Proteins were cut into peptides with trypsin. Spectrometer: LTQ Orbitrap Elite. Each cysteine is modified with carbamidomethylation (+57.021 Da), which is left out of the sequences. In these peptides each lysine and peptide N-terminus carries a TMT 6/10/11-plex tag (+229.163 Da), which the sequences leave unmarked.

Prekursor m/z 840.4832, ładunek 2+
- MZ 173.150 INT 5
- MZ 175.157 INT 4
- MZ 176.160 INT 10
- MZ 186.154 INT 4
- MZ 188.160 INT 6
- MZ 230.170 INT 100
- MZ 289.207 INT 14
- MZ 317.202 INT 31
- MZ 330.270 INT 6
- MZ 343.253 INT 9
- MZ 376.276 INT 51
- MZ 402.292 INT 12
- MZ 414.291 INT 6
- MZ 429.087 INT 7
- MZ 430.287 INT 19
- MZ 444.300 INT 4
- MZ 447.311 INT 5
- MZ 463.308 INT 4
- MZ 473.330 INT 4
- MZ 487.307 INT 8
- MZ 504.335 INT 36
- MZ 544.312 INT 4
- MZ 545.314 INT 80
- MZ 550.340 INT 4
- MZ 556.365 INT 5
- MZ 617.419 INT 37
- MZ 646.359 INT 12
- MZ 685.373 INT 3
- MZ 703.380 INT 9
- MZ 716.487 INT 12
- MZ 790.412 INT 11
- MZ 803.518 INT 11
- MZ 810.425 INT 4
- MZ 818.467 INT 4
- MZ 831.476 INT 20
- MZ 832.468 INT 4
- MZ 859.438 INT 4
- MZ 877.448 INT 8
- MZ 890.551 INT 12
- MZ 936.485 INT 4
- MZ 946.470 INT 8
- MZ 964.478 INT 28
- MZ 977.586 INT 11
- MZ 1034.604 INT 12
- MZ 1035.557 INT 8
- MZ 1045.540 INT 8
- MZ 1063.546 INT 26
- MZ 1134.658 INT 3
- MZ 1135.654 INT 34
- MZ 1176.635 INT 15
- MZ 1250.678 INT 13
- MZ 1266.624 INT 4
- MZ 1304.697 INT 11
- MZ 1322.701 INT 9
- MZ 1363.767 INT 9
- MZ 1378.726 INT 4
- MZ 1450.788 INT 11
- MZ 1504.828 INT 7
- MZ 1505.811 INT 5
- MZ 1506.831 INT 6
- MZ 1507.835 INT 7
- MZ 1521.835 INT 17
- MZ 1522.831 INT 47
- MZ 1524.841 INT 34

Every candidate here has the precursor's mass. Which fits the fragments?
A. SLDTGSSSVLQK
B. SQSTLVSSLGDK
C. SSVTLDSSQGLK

Answer A: SLDTGSSSVLQK. b and y ions matched to peaks: 22 for A, 4 for B and 5 for C.

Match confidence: 0.99
Peaks accounted for: 230.170 is cleaved tag, 545.314 is b3, 376.276 is y1, 617.419 is y3, 504.335 is y2, 1135.654 is y9, 317.202 is b1, 964.478 is b8, 1063.546 is b9, 831.476 is parent-H2O²⁺, 430.287 is b2, 1176.635 is b10, 289.207 is a1, 1250.678 is y10, 1034.604 is y8, 402.292 is a2, 716.487 is y4, 890.551 is y6, 646.359 is b4, 790.412 is b6, 977.586 is y7, 1304.697 is b11, 803.518 is y5, 1363.767 is y11, 703.380 is b5, 487.307 is y2-NH3, 1045.540 is b9-H2O, 946.470 is b8-H2O, 877.448 is b7, 1035.557 is a9, 859.438 is b7-H2O, 936.485 is a8, 685.373 is b5-H2O